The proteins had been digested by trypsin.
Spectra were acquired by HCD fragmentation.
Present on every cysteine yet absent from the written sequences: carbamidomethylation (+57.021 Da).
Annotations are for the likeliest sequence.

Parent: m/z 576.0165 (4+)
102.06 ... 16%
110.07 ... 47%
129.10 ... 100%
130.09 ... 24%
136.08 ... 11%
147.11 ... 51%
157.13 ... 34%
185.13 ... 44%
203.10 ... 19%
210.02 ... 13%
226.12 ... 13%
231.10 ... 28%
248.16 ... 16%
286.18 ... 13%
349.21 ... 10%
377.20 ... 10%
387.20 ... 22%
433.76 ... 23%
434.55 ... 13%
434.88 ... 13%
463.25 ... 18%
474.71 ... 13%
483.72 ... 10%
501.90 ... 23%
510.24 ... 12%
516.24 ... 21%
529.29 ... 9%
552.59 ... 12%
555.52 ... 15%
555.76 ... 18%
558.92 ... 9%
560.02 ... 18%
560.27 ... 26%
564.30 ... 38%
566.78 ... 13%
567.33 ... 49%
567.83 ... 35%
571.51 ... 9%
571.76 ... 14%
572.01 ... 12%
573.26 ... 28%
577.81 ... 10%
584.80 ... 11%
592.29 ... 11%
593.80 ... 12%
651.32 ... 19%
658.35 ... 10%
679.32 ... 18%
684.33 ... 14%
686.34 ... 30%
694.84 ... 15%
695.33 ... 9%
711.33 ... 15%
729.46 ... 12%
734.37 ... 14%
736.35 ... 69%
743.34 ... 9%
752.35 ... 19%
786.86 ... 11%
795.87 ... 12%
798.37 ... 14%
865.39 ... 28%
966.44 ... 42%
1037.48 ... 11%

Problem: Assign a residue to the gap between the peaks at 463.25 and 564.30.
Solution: A residue mass of 101.05, that of threonine (T), matches the observed gap of 101.05.

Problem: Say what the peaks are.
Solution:
y1 147.11
y2 248.16
y3 349.21
y4 463.25
y5 564.30
y6 711.33
y7 798.37
b3 387.20
b4 516.24
b5 573.26
b6 686.34
b9(2+) 529.29
b10(2+) 593.80
b11(2+) 651.32
b11(3+) 434.55
b12(2+) 694.84
b13(2+) 752.35
b13(3+) 501.90
b14(2+) 795.87
y1-H2O 129.10
y1-NH3 130.09
y7-CH4SO 734.37
b10-H2O(2+) 584.80
b13-H2O(2+) 743.34
b14-H2O(2+) 786.86
a6 658.35
precursor-CH4SO(4+) 560.02
precursor-H2O(4+) 571.51
precursor-NH3(4+) 571.76
Imm-E 102.06
b11(3+) isotope 434.88
precursor-CH4SO(4+) isotope 560.27
precursor-NH3(4+) isotope 572.01

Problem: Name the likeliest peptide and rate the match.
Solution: RTEEGLKDKEDSDSM[+15.9949]TNTTK
Chance of being right: 0.99
Lower-ranked matches: n/a

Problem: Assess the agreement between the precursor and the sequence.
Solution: Theoretical m/z = 576.0182, thus error = -3.0 ppm.

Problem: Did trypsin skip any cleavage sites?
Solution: 3, C-terminal to R1, K7 and K9.